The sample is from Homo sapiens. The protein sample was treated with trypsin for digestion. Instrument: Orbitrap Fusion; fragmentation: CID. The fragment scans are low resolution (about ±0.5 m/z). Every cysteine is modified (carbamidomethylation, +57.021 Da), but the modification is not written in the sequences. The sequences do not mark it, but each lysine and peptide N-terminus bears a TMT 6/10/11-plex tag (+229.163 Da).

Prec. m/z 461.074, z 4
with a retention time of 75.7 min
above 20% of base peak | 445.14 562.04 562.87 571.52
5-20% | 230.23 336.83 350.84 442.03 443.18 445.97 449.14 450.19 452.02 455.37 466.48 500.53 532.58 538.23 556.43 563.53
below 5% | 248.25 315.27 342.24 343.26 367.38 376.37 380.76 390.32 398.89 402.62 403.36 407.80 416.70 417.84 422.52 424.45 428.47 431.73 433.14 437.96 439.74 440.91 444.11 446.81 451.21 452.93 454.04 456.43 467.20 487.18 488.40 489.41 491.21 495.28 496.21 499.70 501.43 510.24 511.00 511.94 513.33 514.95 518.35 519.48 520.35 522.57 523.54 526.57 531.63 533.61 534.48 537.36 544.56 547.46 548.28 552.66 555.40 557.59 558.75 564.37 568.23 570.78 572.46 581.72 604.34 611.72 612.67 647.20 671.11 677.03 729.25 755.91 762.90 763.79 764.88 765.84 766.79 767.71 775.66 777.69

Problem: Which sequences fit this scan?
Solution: IKPLPTKK 98%

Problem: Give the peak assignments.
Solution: 343.26 = b1 | 350.84 = b2++ | 376.37 = y1 | 500.53 = y7+++ | 571.52 = y6++